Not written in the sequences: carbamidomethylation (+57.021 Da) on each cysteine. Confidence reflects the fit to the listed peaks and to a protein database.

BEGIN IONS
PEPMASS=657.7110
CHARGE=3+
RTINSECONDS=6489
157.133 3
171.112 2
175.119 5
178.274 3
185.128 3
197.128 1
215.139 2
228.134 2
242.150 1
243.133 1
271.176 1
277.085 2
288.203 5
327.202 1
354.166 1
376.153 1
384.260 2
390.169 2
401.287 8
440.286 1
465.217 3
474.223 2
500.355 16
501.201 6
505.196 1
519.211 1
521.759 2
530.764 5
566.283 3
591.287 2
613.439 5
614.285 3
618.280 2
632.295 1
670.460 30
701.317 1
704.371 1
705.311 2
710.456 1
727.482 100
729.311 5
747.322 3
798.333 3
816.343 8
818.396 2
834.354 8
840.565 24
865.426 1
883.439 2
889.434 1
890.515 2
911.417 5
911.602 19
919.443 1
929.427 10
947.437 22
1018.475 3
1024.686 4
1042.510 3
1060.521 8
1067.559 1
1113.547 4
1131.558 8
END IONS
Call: ELEM(ox)LDSLLALGGLVLLR 99%
PTMs: oxidation on M4
Mass error: -0.5 ppm
Intensity explained: 88%
Bond coverage: 15 of 17
Measured neutral mass: 1970.111 Da
Peaks accounted for:
- 157.133: LA-CO internal
- 171.112: LG internal
- 175.119: y1
- 185.128: LA internal
- 215.139: a2
- 228.134: LGG internal
- 242.150: ALG internal
- 243.133: b2
- 271.176: y2-NH3
- 277.085: EM(ox) internal
- 288.203: y2
- 327.202: GGLV internal
- 354.166: b3-H2O
- 376.153: M(ox)LD internal
- 384.260: y3-NH3
- 390.169: LEM(ox) internal
- 401.287: y3
- 500.355: y4
- 501.201: b4-H2O
- 505.196: EM(ox)LD internal
- 519.211: b4
- 613.439: y5
- 614.285: b5-H2O
- 632.295: b5
- 670.460: y6
- 710.456: y7-NH3
- 727.482: y7
- 729.311: b6-H2O
- 747.322: b6
- 816.343: b7-H2O
- 834.354: b7
- 840.565: y8
- 883.439: b8-CH4SO
- 911.602: y9
- 919.443: a8
- 929.427: b8-H2O
- 947.437: b8
- 1024.686: y10
- 1042.510: b9-H2O
- 1060.521: b9
- 1067.559: b10-CH4SO
- 1113.547: b10-H2O
- 1131.558: b10

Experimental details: The sample was digested using trypsin. The spectra were recorded on Orbitrap Fusion Lumos.